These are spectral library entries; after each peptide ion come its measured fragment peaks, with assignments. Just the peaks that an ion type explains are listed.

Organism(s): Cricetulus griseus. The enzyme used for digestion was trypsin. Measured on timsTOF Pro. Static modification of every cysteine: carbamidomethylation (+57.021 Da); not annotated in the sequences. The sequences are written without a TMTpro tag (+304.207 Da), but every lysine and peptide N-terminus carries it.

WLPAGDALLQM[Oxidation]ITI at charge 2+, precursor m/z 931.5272
159.092 / 15 W immonium
357.178 / 5 int GDAL
491.294 / 15 b1
603.323 / 8 y5-H2O
604.375 / 48 b2
1015.552 / 100 b7
1128.637 / 90 b8
1241.718 / 47 b9
1452.812 / 17 b11-CH4SO
1516.809 / 59 b11
Chance of being right: 0.99

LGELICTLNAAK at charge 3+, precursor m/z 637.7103
418.294 / 6 b1
451.319 / 21 y1
475.319 / 10 b2
522.355 / 26 y2
576.366 / 5 a3
593.394 / 23 y3
604.358 / 78 b3
689.447 / 18 a4
707.437 / 16 y4
717.442 / 100 b4
820.512 / 4 y5
830.527 / 35 b5
990.549 / 4 b6
1073.614 / 4 b7-H2O
Chance of being right: 0.99

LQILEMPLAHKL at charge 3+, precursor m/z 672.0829
110.072 / 56 H immonium
305.212 / 4 tag ion
418.300 / 20 b1
491.820 / 4 y6++
518.357 / 5 a2
546.355 / 76 b2
564.402 / 26 y2
631.444 / 7 a3
659.440 / 100 b3
701.462 / 25 y3
885.573 / 5 y5
901.565 / 65 b5
1032.605 / 12 b6
Chance of being right: 0.99